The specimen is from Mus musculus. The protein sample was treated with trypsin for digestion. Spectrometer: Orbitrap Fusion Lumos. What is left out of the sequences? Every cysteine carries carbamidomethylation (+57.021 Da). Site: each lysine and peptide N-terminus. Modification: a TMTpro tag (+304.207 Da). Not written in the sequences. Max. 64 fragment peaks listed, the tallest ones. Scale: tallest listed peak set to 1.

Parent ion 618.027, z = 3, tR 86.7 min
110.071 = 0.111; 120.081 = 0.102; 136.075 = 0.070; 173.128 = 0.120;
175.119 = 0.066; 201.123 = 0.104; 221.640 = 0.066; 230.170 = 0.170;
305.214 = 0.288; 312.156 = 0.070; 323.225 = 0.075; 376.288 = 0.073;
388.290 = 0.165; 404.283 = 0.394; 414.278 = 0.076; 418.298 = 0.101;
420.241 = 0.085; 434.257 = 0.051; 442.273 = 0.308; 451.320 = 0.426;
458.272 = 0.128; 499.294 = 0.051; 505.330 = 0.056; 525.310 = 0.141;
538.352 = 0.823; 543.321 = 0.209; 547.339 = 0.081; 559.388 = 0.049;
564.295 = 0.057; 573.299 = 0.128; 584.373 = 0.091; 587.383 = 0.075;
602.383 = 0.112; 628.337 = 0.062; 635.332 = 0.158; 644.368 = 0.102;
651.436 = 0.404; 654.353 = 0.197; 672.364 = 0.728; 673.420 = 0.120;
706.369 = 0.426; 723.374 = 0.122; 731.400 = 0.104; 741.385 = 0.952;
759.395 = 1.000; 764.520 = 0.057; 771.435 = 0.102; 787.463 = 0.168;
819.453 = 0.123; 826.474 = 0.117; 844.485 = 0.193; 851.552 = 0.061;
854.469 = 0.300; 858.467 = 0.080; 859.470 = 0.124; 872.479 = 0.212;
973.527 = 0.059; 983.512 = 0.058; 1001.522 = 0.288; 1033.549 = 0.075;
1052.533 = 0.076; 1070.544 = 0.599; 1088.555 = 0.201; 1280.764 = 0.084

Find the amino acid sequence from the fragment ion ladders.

The precursor has m/z 618.027 and charge 3+, which gives a neutral mass of 1851.059 Da.

The y series is read from the C-terminus and starts from water plus a proton (19.018):
y1 451.320: +432.302 = K(+304.21)
y2 538.352: +87.032 = S
y3 651.436: +113.084 = L/I
y4 764.520: +113.084 = L/I
y5 851.552: +87.032 = S
Beyond the last y ion, up to the whole peptide (MH+): 1000.51 = a stretch of undetermined residues

b series from the N-terminal end, starting value H+ (1.007):
b1 442.273: +441.266 = H with the terminal +304.21
b2 543.321: +101.048 = T
b3 672.364: +129.043 = E
b4 759.395: +87.031 = S
b5 872.479: +113.084 = L/I
b6 1001.522: +129.043 = E
b7 1088.555: +87.033 = S

Peptide match HTESLESLLSK; calc. mass 1851.060 Da. The steps do not tell L from I, so the letters chosen there are not shown by the ladders.

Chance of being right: 99%
Fragment matches: 451.320 [y1], 538.352 [y2], 651.436 [y3], 764.520 [y4], 851.552 [y5], 547.339 [y7++], 442.273 [b1], 221.640 [b1++], 543.321 [b2], 672.364 [b3], 759.395 [b4], 872.479 [b5], 1001.522 [b6], 1088.555 [b7], 525.310 [b2-H2O], 654.353 [b3-H2O], 741.385 [b4-H2O], 854.469 [b5-H2O], 983.512 [b6-H2O], 1070.544 [b7-H2O], 414.278 [a1], 644.368 [a3], 731.400 [a4], 844.485 [a5], 973.527 [a6], 173.128 [int SL-CO], 201.123 [int SL], 110.071 [immonium H], 305.214 [whole tag]